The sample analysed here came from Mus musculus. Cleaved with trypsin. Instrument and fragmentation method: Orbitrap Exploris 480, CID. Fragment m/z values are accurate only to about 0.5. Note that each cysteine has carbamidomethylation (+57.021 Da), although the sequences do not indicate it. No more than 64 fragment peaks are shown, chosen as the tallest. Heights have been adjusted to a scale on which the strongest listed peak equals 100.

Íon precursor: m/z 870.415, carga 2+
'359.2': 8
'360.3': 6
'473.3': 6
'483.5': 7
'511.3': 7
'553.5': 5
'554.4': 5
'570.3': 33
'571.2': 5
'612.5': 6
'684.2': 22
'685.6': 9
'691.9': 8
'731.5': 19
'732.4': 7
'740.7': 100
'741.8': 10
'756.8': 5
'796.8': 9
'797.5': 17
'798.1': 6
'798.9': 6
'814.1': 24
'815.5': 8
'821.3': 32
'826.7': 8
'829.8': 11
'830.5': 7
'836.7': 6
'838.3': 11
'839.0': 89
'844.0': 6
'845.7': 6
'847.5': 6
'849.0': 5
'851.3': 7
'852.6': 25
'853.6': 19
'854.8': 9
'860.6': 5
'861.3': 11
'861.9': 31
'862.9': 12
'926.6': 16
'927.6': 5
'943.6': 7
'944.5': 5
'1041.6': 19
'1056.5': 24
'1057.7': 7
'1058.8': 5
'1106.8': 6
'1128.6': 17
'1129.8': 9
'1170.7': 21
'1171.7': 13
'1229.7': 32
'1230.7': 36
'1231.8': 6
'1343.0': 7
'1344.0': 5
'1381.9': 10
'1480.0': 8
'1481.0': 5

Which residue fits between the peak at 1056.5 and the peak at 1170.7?
The match is asparagine (N): gap 114.2, residue mass 114.0.

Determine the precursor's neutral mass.
1738.815 Da = 2 × (m/z − 1.00728).

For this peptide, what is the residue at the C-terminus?
Lysine [K].

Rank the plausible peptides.
  LM[+15.9949]HLTSDELNPNPDK: 99%

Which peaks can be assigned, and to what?
| m/z | ion |
|---|---|
| 359.2 | y3 |
| 473.3 | y4 |
| 483.5 | a4 |
| 511.3 | b4 |
| 553.5 | y5-NH3 |
| 570.3 | y5 |
| 571.2 | y5 isotope |
| 612.5 | b5 |
| 740.7 | y13^2 |
| 797.5 | y7 |
| 814.1 | y14^2 |
| 861.9 | prec-H2O^2 |
| 926.6 | y8 |
| 927.6 | y8 isotope |
| 943.6 | b8 |
| 944.5 | b8 isotope |
| 1041.6 | y9 |
| 1056.5 | b9 |
| 1057.7 | b9 isotope |
| 1128.6 | y10 |
| 1129.8 | y10 isotope |
| 1170.7 | b10 |
| 1171.7 | b10 isotope |
| 1229.7 | y11 |
| 1381.9 | b12 |

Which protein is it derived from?
NudC domain-containing protein 1 (Nudcd1, Q6PIP5), residues 382 to 396.

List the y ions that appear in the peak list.
y3, y4, y5, y7, y8, y9, y10, y11, y13 and y14.

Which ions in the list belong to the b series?
b4, b5, b8, b9, b10 and b12.

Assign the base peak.
m/z 740.7 is y13^2: the last 13 residues (HLTSDELNPNPDK), charge 2+.